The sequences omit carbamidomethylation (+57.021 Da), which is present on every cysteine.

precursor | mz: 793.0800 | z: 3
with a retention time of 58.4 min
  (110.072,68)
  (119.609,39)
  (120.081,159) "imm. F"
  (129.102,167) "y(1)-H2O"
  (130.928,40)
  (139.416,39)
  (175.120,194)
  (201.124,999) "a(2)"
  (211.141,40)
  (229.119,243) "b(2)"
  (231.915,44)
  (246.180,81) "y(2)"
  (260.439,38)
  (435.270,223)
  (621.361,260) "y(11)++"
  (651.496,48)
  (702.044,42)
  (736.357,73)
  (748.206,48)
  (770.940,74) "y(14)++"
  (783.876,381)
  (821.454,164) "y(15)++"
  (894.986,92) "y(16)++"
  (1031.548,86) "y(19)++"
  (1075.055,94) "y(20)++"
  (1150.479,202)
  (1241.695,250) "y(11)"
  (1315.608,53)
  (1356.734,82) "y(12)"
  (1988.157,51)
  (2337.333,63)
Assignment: DISSDAFTALDPLGDKEIKDVK (90%)
PTMs: none
Theoretical neutral mass: 2376.2060 Da
Bonds covered: 8 of 21
Observed mass: 2376.218 Da
Stretches of unproven order: D1-I2, S4-A6, A9-L10, P12-D20, V21-K22

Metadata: The analysed material came from Homo sapiens. Sample conditions: run type: fraction series; material: kidney cortex biopsy, pooled; fraction: gel slice 11. Enzyme: trypsin. The measurements were made on Q Exactive HF.